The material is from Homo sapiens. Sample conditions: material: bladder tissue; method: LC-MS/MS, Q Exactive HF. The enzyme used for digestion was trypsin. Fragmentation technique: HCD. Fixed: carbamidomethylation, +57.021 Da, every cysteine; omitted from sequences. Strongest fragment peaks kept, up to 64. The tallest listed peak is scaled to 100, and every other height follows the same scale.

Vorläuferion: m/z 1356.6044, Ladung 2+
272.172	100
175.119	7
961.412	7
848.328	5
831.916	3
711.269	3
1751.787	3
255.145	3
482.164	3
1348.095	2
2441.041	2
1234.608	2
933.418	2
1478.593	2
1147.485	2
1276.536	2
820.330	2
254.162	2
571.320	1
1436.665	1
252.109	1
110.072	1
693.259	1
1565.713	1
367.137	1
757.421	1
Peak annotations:
m/z 175.119: y1
m/z 272.172: y2
m/z 571.320: y5
m/z 757.421: y7
m/z 1234.608: y11
m/z 1436.665: y13
m/z 1565.713: y14
m/z 1751.787: y15
m/z 252.109: b2
m/z 367.137: b3
m/z 482.164: b4
m/z 711.269: b6
m/z 848.328: b7
m/z 961.412: b8
m/z 1147.485: b9
m/z 1276.536: b10
m/z 1478.593: b12
m/z 2441.041: b21
m/z 254.162: y2-H2O
m/z 255.145: y2-NH3
m/z 693.259: b6-H2O
m/z 820.330: a7
m/z 933.418: a8
m/z 1348.095: prec-NH3^2
m/z 110.072: imm. H
Best match: HNN(deam)DTQHIWESDSNEFSVIADPR 95%
Modified residues: deamidation on N3; Error: +3.5 ppm; Intensity explained: 98%; Backbone bonds with an ion: 13 of 22; Protein: Endoplasmin (HSP90B1, P14625); Residues: 215-237; Organism: Homo sapiens